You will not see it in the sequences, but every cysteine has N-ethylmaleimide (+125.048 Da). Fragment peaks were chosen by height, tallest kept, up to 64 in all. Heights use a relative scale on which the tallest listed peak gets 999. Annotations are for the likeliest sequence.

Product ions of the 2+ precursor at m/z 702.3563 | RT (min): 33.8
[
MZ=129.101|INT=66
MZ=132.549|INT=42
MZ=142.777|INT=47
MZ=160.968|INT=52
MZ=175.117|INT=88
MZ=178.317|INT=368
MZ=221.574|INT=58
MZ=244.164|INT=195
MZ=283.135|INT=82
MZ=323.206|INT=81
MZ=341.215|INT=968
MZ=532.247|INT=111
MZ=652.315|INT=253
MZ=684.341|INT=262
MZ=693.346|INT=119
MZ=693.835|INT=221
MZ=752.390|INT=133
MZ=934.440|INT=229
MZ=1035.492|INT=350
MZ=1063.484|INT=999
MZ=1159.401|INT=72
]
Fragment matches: 244.16 y2 +PK, 341.22 y3 +P, 752.39 y7, 652.32 b5, 934.44 b8 +PAN, 1063.48 b9 +E, 532.25 b9(2+), 129.10 y1-18, 323.21 y3-18, 1035.49 a9, 693.35 p-18(2+), 693.84 p-17(2+)
First choice: RFNYAPANEPPK [strong]
Molecular formula: C64H94N18O18
Calculated mass: 1402.6993 Da
Share of listed intensity explained: 78%
Bonds covered: 4 of 11
Residues whose order the peaks leave open: R1-A5, P6-N8, P11-K12

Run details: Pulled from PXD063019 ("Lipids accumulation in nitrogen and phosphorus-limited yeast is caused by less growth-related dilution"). Organisms in this study: Yarrowia lipolytica and Rhodotorula toruloides. Sample details: strain: IFO0880; material: cells; method: label-free data-dependent acquisition, Orbitrap Fusion Lumos. enzyme=trypsin. Peptides were fragmented with HCD.